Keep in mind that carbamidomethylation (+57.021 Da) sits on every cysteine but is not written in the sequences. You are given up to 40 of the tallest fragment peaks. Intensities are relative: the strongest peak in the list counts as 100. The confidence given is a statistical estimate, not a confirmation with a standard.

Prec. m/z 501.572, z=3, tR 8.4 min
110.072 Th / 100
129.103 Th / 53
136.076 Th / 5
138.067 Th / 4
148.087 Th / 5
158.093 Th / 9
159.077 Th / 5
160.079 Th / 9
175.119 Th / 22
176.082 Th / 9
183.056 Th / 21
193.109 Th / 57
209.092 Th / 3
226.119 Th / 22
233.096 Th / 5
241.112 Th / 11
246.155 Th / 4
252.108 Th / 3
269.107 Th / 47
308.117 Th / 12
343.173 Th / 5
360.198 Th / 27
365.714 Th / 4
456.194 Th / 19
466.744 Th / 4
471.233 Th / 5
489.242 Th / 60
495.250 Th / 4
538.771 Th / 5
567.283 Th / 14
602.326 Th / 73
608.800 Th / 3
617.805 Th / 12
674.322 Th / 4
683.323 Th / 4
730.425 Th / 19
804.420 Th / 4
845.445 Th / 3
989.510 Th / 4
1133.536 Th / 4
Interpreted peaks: H immonium = 110.072, y1-17 = 158.093, internal-TG = 159.077, y1 = 175.119, internal-MT = 233.096, a2 = 241.112, y2 = 246.155, b2 = 269.107, y3-17 = 343.173, y3 = 360.198, y6^2+ = 365.714, y8^2+ = 466.744, y4-18 = 471.233, y4 = 489.242, y9^2+ = 495.250, y10^2+ = 538.771, y11^2+ = 567.283, y5 = 602.326, y12-18^2+ = 608.800, y12^2+ = 617.805, y13-18^2+ = 674.322, y13^2+ = 683.323, y6 = 730.425, y7 = 845.445, y9 = 989.510
Match: HMTGSGSDKIENAR (99%)
PTMs: none | Calculated monoisotopic mass: 1501.6943 Da | Backbone bonds with an ion: 13 of 13 | Neutral mass: 1501.694 Da

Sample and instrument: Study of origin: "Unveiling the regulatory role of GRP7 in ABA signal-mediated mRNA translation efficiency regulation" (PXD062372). Sample source (organism): Arabidopsis thaliana. The sample: material: seedlings, 3 days old; strain: Col-0; genotype: wild type (no FLAG tag); extract: anti-FLAG immunoprecipitate; method: in-gel digest, nanoLC-MS/MS Q Exactive. Protein digestion was performed with trypsin. Fragment ions were generated by HCD.